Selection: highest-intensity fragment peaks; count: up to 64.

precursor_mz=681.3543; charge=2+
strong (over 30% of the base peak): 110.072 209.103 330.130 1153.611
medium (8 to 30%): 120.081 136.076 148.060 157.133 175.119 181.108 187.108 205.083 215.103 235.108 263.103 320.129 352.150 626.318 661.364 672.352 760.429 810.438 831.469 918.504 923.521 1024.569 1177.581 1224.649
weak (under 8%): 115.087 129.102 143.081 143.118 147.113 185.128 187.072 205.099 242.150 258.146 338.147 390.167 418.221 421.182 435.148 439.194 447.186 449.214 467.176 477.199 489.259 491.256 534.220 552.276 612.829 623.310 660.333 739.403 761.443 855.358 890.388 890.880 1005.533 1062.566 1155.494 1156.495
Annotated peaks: {"175.119": "y1", "418.221": "y3", "489.259": "y4", "626.318": "y5", "739.403": "y6", "810.438": "y7", "923.521": "y8", "1024.569": "y9", "1153.611": "y10", "1224.649": "y11", "612.829": "y11²⁺", "209.103": "b2", "338.147": "b3", "439.194": "b4", "552.276": "b5", "623.310": "b6", "421.182": "b4-H2O", "181.108": "a2", "672.352": "precursor-H2O²⁺", "110.072": "immonium H"}
Likeliest peptide: HAETIALHAGWR
Confidence in the match: 60%
Next best: HAETLALHAGWR - 35%
I/L variants: identical fragment masses.

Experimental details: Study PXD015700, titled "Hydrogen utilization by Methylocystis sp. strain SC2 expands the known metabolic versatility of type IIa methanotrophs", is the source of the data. The sample is from Methylocystis hydrogenophila. Conditions of this sample: strain: SC2; material: cells. The digesting enzyme was trypsin. These spectra were measured on Q Exactive.